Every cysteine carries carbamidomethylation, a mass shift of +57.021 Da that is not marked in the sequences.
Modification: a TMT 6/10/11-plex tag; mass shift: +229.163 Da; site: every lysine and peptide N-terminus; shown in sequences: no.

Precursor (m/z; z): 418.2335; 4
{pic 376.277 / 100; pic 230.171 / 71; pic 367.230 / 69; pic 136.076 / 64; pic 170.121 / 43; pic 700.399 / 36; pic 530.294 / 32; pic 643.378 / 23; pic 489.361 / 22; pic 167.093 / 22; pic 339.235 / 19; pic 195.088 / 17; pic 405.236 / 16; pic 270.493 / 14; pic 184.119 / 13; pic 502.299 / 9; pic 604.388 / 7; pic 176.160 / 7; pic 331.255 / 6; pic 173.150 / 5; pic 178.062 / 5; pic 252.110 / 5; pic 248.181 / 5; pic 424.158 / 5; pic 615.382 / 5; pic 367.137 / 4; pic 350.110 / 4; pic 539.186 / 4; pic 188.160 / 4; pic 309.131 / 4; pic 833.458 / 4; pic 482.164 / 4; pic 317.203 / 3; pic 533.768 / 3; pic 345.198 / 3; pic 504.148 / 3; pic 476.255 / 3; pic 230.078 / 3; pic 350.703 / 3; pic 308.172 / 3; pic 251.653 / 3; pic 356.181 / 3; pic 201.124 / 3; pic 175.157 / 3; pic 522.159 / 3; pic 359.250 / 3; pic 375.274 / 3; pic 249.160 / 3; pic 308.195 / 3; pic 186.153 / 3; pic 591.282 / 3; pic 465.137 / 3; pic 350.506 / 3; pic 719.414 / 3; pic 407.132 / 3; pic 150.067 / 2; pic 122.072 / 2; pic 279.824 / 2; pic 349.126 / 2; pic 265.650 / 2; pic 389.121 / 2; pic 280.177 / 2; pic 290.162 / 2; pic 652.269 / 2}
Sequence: HYLGHNDDIK - 0.99
PTMs: only the fixed ones
Precursor error: +3.6 ppm
Share of listed intensity explained: 77%
Cleavages seen: 9 of 9
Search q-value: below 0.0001
Protein's organism: Mus musculus
Observed mass: 1668.905 Da
Stretches of unproven order: none
Matched peaks: y1 +K 376.28, y2 +I 489.36, y3 +D 604.39, y4 +D 719.41, y5 +N 833.46, b1 +H 367.23, b1(2+) 184.12, b2 +Y 530.29, b2(2+) 265.65, b3 +L 643.38, b4 +G 700.40, b4(2+) 350.70, b5(3+) +H 279.82, b6(2+) +N 476.26, b7(2+) +D 533.77, b7(3+) 356.18, b8(2+) +D 591.28, y1-NH3 359.25, a1 339.24, a2 502.30, a3 615.38, int(GH-CO) 167.09, int(GH) 195.09, int(ND) 230.08, int(HN) 252.11, int(LGH) 308.17, int(GHN) 309.13, int(HND) 367.14, int(GHND) 424.16, int(HNDD) 482.16, Imm-Y 136.08, whole tag 230.17

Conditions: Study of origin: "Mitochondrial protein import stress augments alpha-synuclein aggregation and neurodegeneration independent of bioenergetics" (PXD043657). Origin (species): Mus musculus. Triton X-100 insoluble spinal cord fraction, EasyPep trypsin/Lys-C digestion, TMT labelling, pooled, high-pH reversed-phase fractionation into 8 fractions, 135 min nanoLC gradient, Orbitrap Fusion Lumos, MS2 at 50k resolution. The enzyme used for digestion was trypsin. MS used: Orbitrap Fusion Lumos.